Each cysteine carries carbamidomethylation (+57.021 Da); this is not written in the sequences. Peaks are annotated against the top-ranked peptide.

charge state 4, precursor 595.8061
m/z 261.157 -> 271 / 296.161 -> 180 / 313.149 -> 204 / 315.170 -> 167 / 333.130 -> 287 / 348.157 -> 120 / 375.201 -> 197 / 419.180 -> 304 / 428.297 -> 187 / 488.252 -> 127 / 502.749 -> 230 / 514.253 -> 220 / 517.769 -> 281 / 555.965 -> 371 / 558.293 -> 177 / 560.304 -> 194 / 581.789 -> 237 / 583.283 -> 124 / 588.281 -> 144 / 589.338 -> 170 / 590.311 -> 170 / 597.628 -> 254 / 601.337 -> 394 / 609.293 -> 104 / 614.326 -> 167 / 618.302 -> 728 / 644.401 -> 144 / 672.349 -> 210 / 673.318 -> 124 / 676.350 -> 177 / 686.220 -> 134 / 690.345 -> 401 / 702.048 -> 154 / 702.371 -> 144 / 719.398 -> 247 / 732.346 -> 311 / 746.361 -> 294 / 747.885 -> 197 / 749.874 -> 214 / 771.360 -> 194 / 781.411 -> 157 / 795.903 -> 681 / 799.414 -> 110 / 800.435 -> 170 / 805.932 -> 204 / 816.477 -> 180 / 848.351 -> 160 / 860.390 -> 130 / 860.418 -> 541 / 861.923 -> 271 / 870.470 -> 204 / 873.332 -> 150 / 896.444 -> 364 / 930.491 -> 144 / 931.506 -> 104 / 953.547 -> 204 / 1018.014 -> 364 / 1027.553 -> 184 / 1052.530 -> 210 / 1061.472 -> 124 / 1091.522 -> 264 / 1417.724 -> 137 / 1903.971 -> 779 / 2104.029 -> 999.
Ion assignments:
| m/z | ion |
|---|---|
| 590.31 | b5 |
| 597.63 | y14+++ |
| 609.29 | y9-NH3++ |
| 673.32 | y10-H2O++ |
| 746.36 | y11++ |
| 795.90 | y12++ |
| 860.42 | y13++ |
| 1052.53 | y17++ |
| 1903.97 | y15 |
| 2104.03 | y17 |
Peptide call: LYAEIAEVKEPYDRDNLWR, high, 90%
Modifications: none
Elemental formula: C108H162N28O33
Theoretical neutral mass: 2379.1859 Da
Error: +3.9 ppm
Matched intensity: 26%
Observed mass: 2379.195 Da
Residues the ladder does not order: L1-Y2, A3-E4, K9-R19

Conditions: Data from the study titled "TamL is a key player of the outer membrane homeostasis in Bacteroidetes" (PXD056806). The analysed material came from Flavobacterium johnsoniae. The digesting enzyme was trypsin. For these measurements the instrument was timsTOF Pro.